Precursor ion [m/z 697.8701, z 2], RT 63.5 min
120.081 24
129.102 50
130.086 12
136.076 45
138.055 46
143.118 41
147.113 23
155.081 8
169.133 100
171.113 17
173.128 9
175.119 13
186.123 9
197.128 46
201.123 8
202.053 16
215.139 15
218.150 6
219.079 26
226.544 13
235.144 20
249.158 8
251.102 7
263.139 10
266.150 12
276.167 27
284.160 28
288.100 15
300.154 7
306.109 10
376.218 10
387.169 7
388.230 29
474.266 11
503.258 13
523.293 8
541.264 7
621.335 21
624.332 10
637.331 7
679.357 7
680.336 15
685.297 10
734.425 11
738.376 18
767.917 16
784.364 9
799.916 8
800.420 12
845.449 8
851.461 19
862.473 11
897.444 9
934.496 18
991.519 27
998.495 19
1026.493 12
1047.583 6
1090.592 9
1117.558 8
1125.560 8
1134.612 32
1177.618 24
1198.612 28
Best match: PVSIM[+15.9949]INTFGTAK
ID confidence: very strong, 99%
Runners-up: none
PTMs: oxidation on M5
Formula: C62H103N15O19S
Error: -1.4 ppm
Matched intensity: 41%
Bond coverage: 9 of 12
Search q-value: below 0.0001
Protein match: S-adenosylmethionine synthase (metK, H9UAG0)
Location: 319-331
Fragment annotation: 120.081 Imm-F | 129.102 y1-H2O | 130.086 y1-NH3 | 147.113 y1 | 169.133 a2 | 197.128 b2 | 201.123 y2-NH3 | 218.150 y2 | 266.150 b3-H2O | 284.160 b3 | 376.218 y4 | 624.332 y6 | 738.376 y7 | 851.461 y8 | 934.496 y9-CH4SO | 998.495 y9 | 1047.583 y10-CH4SO | 1134.612 y11-CH4SO | 1198.612 y11

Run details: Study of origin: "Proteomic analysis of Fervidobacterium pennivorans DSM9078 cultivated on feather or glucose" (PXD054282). Sample species: Fervidobacterium pennivorans DSM 9078. Proteins were extracted by bead-beating, briefly run into SDS-PAGE as a single band, alkylated and digested with trypsin. Peptides were analysed on an Orbitrap Exploris 480 in data-dependent mode and quantified by spectral counting. Sample conditions: strain: DSM 9078; genome: CP003260. Proteins were digested with trypsin. The instrument was Orbitrap Exploris 480.